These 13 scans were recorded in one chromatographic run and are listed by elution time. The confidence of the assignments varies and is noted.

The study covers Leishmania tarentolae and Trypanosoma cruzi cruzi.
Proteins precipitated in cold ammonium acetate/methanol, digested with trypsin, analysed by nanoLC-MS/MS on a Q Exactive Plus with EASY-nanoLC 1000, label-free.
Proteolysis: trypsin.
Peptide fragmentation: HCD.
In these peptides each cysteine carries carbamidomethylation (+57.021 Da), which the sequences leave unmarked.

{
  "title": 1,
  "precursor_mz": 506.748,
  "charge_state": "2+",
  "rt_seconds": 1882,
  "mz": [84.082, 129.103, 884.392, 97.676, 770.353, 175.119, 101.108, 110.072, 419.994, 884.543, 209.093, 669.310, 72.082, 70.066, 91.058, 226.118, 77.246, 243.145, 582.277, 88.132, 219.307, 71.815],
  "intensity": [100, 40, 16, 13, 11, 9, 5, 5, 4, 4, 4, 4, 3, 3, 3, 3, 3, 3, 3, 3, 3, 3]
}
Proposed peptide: KNTSEMFR
Match probability: 0.99
Matched intensity: 63%
Ion assignments: 84.082 (imm K-17), 101.108 (a(1)), 175.119 (y(1)), 226.118 (b(2)-17), 243.145 (b(2)), 582.277 (y(4)), 669.310 (y(5)), 770.353 (y(6)), 884.392 (y(7))

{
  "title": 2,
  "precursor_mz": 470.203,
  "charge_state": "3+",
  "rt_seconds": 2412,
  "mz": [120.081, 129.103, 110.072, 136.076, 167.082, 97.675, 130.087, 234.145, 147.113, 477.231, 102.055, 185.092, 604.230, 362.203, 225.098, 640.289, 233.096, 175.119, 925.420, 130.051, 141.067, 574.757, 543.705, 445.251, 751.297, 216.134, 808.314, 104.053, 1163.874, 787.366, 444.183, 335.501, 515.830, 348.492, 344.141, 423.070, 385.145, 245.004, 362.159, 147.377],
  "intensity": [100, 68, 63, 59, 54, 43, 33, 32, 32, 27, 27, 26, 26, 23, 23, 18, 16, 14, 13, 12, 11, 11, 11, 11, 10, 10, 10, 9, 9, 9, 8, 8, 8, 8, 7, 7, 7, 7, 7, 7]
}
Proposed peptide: EMSHHFYDGASK
Match probability: 0.99
Matched intensity: 69%
Ion assignments: 102.055 (a(1)), 104.053 (imm M), 110.072 (imm H), 120.081 (imm F), 129.103 (y(1)-18), 130.087 (y(1)-17), 136.076 (imm Y), 147.113 (y(1)), 216.134 (y(2)-18), 225.098 (int(SH)), 233.096 (a(2)), 234.145 (y(2)), 362.159 (int(SHH)), 362.203 (y(4)), 477.231 (y(5)), 543.705 (b(9)-18^2+), 574.757 (y(10)^2+), 604.230 (b(5)-18), 640.289 (y(6)), 751.297 (b(6)-18), 787.366 (y(7))

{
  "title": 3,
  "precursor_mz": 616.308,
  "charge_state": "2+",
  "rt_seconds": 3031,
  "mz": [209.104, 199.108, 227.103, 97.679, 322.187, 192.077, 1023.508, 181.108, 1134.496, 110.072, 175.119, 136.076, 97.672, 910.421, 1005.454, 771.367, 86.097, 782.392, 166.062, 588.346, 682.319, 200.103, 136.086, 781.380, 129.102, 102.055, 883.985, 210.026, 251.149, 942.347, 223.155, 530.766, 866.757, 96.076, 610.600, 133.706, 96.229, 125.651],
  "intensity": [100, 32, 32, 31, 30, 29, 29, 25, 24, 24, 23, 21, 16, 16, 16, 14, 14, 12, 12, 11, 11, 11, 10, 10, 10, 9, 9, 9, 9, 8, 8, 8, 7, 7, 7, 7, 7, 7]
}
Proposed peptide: AHLEVEYTNR
Match probability: 0.99
Matched intensity: 49%
Ion assignments: 86.097 (imm L/I), 102.055 (imm E), 110.072 (imm H), 136.076 (imm Y), 175.119 (y(1)), 181.108 (a(2)), 209.104 (b(2)), 223.155 (int(HL-28)), 251.149 (int(HL)), 322.187 (b(3)), 682.319 (y(5)), 781.380 (y(6)), 910.421 (y(7)), 1023.508 (y(8))

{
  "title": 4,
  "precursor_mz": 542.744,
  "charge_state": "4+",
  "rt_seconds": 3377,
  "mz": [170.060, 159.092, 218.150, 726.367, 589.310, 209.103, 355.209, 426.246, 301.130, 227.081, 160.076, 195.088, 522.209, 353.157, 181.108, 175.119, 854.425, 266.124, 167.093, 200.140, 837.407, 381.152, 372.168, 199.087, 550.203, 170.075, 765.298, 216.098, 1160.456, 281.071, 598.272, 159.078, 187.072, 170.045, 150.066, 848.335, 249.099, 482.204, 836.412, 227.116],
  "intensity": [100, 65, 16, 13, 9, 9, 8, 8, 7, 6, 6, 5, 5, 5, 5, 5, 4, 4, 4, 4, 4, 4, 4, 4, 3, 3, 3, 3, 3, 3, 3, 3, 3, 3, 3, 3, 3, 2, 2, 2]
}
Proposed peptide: WGEGHTNTMYHQHYAHAK
Match probability: 0.90
Matched intensity: 43%
Ion assignments: 159.092 (imm W), 200.140 (y(2)-18), 218.150 (y(2)), 353.157 (int(HTN)), 355.209 (y(3)), 372.168 (int(HYA)), 381.152 (int(GEGH)), 426.246 (y(4)), 589.310 (y(5)), 726.367 (y(6)), 765.298 (b(7)-17), 837.407 (y(7)-17), 854.425 (y(7)), 1160.456 (b(10)-17)

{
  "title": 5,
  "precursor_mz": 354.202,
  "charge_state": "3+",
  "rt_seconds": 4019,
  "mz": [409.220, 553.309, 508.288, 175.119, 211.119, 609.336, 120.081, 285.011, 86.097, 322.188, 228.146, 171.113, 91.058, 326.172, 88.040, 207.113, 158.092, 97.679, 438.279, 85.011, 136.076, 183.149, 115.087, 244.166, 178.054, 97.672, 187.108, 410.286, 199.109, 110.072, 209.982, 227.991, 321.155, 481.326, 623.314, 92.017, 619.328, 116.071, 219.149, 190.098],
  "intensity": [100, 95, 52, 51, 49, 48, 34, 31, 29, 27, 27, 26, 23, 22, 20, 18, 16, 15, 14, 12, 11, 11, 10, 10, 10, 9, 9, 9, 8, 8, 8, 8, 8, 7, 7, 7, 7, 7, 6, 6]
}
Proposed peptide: ARPLDVSFR
Match probability: 0.99
Matched intensity: 64%
Ion assignments: 86.097 (imm L/I), 88.040 (imm D), 120.081 (imm F), 158.092 (y(1)-17), 175.119 (y(1)), 187.108 (int(VS)), 211.119 (b(2)-17), 228.146 (b(2)), 322.188 (y(2)), 326.172 (int(PLD)), 409.220 (y(3)), 410.286 (a(4)), 438.279 (b(4)), 508.288 (y(4)), 553.309 (b(5)), 623.314 (y(5))

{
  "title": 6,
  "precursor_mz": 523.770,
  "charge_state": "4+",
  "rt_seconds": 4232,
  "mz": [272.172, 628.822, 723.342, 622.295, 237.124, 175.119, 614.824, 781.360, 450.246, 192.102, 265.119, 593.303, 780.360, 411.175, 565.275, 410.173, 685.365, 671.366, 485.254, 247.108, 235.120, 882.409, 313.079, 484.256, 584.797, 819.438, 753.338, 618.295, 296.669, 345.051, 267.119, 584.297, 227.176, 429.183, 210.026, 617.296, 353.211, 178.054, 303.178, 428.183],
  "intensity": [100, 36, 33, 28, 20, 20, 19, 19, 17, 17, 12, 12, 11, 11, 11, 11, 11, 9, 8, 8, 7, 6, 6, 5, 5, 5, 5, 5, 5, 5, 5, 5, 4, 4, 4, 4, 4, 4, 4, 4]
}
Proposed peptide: RLAAGEGDRTGTAITGDFQR
Match probability: 0.90
Matched intensity: 36%
Ion assignments: 175.119 (y(1)), 303.178 (y(2)), 450.246 (y(3)), 565.275 (y(4)), 584.297 (b(12)-18^2+), 584.797 (b(12)-18^2+ 13C), 593.303 (b(12)^2+), 622.295 (y(5)), 628.822 (b(13)^2+), 685.365 (b(14)^2+), 723.342 (y(6))

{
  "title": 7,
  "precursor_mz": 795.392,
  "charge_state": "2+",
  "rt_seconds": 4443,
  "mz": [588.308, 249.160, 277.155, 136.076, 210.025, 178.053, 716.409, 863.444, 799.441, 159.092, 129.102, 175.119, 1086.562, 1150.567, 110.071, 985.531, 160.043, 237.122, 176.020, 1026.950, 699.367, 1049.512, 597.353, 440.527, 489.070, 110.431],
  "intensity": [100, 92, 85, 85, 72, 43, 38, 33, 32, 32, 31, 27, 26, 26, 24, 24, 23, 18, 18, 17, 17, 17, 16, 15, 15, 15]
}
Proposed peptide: IYYTWM(+15.99)KPGSATR
Match probability: 0.99
Matched intensity: 65%
Ion assignments: 136.076 (imm Y), 159.092 (imm W), 175.119 (y(1)), 249.160 (a(2)), 277.155 (b(2)), 588.308 (y(6)), 699.367 (y(7)-17), 716.409 (y(7)), 799.441 (y(8)-64), 863.444 (y(8)), 1049.512 (y(9)), 1086.562 (y(10)-64), 1150.567 (y(10))

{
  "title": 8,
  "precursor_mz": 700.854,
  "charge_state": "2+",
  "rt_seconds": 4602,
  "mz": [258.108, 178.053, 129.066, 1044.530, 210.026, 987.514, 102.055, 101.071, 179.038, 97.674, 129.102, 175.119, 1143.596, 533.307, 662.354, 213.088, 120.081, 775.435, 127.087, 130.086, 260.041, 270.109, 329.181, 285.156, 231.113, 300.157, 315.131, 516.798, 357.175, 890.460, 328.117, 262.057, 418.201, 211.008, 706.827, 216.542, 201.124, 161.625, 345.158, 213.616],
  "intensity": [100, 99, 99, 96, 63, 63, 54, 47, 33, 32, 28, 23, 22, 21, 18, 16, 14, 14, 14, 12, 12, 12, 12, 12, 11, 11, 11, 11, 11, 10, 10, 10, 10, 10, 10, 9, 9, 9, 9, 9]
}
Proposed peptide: GAEVGPDLETGVTR
Match probability: 0.99
Matched intensity: 59%
Ion assignments: 101.071 (a(2)), 102.055 (imm E), 129.066 (b(2)), 175.119 (y(1)), 201.124 (int(VT)), 213.088 (int(PD)), 258.108 (b(3)), 270.109 (int(GPD)), 300.157 (int(AEV)), 329.181 (a(4)), 357.175 (b(4)), 533.307 (y(5)), 662.354 (y(6)), 775.435 (y(7)), 890.460 (y(8)), 987.514 (y(9)), 1044.530 (y(10)), 1143.596 (y(11))

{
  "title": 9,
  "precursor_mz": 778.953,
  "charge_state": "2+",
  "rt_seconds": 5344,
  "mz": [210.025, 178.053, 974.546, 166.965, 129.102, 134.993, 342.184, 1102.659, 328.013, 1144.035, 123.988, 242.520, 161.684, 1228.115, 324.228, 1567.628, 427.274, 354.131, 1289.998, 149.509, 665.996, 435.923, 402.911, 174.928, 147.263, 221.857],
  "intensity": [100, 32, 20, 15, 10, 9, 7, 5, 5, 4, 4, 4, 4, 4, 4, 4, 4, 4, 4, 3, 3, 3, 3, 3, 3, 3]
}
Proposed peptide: MPLLKPTLSKWSR
Match probability: 0.90
Matched intensity: 12%
Ion assignments: 342.184 (b(3)), 974.546 (y(8)), 1102.659 (y(9))

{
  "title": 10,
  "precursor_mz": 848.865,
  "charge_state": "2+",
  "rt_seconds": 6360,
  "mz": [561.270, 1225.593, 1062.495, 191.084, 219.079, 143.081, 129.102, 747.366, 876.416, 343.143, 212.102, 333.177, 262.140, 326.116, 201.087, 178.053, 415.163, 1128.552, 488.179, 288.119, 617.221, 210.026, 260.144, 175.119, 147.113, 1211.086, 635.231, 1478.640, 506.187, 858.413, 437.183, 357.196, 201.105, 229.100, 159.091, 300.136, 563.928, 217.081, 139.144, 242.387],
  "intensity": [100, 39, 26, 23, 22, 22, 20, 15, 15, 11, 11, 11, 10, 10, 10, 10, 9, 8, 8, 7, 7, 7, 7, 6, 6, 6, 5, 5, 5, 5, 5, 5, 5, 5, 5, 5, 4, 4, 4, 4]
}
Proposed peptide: SMTDAEWESVPMADK
Match probability: 0.99
Matched intensity: 68%
Ion assignments: 129.102 (y(1)-18), 147.113 (y(1)), 159.091 (imm W), 191.084 (a(2)), 201.087 (int(AE)), 201.105 (int(PM-28)), 217.081 (int(TD)), 219.079 (b(2)), 229.100 (int(PM)), 262.140 (y(2)), 288.119 (int(TDA)), 300.136 (int(PMA)), 333.177 (y(3)), 415.163 (int(PMAD)), 488.179 (b(5)-18), 506.187 (b(5)), 561.270 (y(5)), 617.221 (b(6)-18), 635.231 (b(6)), 747.366 (y(7)), 858.413 (y(8)-18), 876.416 (y(8)), 1062.495 (y(9)), 1478.640 (y(13))

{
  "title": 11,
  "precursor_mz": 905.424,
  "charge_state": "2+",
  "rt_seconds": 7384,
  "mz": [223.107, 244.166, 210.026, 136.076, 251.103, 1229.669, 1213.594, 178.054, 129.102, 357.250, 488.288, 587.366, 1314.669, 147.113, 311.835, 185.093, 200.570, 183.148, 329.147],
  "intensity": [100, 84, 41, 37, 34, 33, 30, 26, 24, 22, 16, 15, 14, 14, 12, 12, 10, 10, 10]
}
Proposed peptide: SYSGTTGSDGFYVMLPK
Match probability: 0.90
Matched intensity: 69%
Ion assignments: 129.102 (y(1)-18), 136.076 (imm Y), 147.113 (y(1)), 223.107 (a(2)), 244.166 (y(2)), 251.103 (b(2)), 357.250 (y(3)), 488.288 (y(4)), 587.366 (y(5)), 1213.594 (y(11))

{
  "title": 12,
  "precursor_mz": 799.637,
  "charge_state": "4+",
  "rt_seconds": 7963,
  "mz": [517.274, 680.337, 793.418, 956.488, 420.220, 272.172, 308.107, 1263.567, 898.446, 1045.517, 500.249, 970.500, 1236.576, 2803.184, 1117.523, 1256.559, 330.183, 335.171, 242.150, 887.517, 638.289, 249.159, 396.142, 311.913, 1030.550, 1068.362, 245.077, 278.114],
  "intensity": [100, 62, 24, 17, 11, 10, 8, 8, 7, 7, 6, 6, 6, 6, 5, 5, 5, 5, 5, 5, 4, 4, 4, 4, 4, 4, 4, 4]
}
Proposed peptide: LKAYHTAGQIQSNYDEIFCYLYPSTGR
Match probability: 0.90
Matched intensity: 75%
Ion assignments: 242.150 (int(QI)), 245.077 (int(DE)), 278.114 (int(NY)), 308.107 (int(FC)), 420.220 (y(4)), 500.249 (y(5)-17), 517.274 (y(5)), 680.337 (y(6)), 793.418 (y(7)), 956.488 (y(8)), 970.500 (b(9)), 1263.567 (y(10))

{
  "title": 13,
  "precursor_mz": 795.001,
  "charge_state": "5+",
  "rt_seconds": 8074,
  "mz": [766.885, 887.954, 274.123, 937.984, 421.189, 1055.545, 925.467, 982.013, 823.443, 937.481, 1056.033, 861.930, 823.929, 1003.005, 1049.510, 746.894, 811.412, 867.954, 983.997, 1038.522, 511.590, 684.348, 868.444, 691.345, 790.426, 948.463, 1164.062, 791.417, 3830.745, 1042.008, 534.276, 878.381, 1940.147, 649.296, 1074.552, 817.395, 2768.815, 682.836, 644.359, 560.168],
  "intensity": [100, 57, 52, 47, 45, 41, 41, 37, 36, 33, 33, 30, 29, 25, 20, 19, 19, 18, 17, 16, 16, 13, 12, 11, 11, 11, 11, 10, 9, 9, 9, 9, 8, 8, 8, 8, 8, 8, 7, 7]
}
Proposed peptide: MLPPIRDPSKPDATM(+15.99)ASAAMVELPAFFTERPPWER
Match probability: 0.60
Ion assignments: 274.123 (int(AAM)), 511.590 (y(12)^3+), 682.836 (y(10)^2+), 684.348 (y(5)), 766.885 (y(12)^2+), 823.443 (b(7)), 887.954 (y(14)^2+), 937.481 (y(15)^2+), 937.984 (y(15)^2+ 13C), 948.463 (b(18)^2+), 983.997 (b(19)^2+), 1003.005 (y(16)^2+), 1038.522 (y(17)^2+), 1049.510 (b(20)^2+)